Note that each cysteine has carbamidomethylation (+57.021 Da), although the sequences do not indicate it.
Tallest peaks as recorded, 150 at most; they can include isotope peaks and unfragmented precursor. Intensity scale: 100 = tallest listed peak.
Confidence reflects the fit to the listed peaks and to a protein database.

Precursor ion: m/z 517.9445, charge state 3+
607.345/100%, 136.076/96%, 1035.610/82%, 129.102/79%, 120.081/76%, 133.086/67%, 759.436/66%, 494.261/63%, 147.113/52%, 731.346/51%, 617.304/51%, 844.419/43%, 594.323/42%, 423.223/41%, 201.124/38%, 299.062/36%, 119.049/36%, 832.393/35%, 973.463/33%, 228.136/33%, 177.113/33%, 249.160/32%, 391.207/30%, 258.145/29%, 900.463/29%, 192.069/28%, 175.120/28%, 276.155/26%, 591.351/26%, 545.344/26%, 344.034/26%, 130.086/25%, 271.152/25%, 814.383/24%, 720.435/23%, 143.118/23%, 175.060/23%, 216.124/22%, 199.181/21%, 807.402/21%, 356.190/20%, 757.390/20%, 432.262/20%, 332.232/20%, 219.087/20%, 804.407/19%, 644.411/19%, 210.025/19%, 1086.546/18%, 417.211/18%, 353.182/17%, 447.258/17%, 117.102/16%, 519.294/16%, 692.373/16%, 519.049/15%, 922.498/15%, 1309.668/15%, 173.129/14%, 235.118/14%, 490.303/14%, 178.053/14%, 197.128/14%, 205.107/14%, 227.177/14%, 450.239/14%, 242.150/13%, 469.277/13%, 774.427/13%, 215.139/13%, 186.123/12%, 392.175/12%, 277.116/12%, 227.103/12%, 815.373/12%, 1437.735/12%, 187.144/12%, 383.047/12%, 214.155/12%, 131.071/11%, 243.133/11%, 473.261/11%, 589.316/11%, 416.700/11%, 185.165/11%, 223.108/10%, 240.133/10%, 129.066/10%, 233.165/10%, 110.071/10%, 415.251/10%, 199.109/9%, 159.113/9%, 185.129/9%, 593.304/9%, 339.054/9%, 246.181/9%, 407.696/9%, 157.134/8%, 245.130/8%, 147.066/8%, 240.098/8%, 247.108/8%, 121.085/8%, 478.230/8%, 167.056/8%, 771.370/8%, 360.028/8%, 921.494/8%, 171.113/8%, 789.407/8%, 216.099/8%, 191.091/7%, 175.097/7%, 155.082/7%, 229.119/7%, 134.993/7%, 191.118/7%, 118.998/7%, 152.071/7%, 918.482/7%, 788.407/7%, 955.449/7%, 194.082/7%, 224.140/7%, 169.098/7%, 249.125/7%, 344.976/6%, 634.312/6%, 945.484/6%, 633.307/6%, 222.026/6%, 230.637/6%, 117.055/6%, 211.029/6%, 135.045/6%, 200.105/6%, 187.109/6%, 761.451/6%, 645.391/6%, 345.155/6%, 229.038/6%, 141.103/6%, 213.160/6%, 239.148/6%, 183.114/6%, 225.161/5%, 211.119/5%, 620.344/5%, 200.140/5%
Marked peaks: 120.081 (immonium F); 121.085 (immonium F 13C); 129.102 (y1-H2O); 130.086 (y1-NH3); 136.076 (immonium Y); 147.113 (y1); 211.119 (b2-NH3); 258.145 (y2-H2O); 276.155 (y2); 391.207 (b3); 407.696 (b7-H2O(2+)); 416.700 (b7(2+)); 423.223 (y3); 494.261 (y4); 607.345 (y5); 617.304 (b5); 720.435 (y6); 731.346 (b6); 814.383 (b7-H2O); 815.373 (b7-NH3); 832.393 (b7); 918.482 (y8-NH3); 945.484 (b8)
Matches:
1. ARYPENTLLAFEK (0.99)
PTMs: none | Elemental formula: C71H110N18O21 | Monoisotopic mass: 1550.8093 Da | Share of listed intensity explained: 31% | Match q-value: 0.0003 | Protein: Phosphatidylglycerol phospholipase C (PGC1, Q08959) | Location: 12-24 | Observed mass: 1550.812 Da | Order not shown by the fragments: A1-Y3, P4-E5

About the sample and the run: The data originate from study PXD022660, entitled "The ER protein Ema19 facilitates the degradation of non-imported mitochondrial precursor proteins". Organisms in this study: Chlamydomonas reinhardtii and Saccharomyces cerevisiae. The sample: material: cell lysate; medium: full medium with 2% glucose; extract: GFP-Trap co-immunoprecipitation, on-bead tryptic digest. Peptides were produced with trypsin as the protease. The experiment used Q Exactive HF as its mass spectrometer. Multiply charged fragments may be listed at their singly charged m/z, since the data were charge-deconvoluted.